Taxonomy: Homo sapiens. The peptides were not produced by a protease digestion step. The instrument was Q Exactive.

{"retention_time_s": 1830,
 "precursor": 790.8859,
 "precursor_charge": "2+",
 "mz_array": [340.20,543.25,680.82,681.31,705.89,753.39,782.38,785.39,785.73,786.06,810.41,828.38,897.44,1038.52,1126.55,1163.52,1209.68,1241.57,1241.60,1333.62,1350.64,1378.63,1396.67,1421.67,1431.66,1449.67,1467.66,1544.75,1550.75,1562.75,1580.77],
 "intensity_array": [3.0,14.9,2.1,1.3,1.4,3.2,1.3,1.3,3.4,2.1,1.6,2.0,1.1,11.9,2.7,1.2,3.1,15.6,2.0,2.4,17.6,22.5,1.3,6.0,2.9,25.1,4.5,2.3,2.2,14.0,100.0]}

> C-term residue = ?
That is leucine or isoleucine (L/I).

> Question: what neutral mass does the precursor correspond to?
In daltons, 1579.757, from (m/z − 1.00728) × 2.

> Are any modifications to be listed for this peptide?
Nope.

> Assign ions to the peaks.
{"340.20": "y3 +HAL", "828.38": "y8", "1038.52": "y10 +PL", "1396.67": "y13 +RSD", "543.25": "b5", "753.39": "b7 +PL", "810.41": "b8 +G", "897.44": "b9 +S", "1126.55": "b11 +TQ", "1241.57": "b12 +D", "1378.63": "b13 +H", "1449.67": "b14 +A", "680.82": "b13-H2O^2", "681.31": "b13-NH3^2", "1431.66": "b14-H2O", "1350.64": "a13", "1421.67": "a14", "782.38": "precursor-NH3^2", "1580.77": "precursor"}

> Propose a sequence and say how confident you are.
SPRSDPLGSTQDHAL (99%)

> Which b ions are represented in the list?
b5, b7, b8, b9, b11, b12, b13 and b14.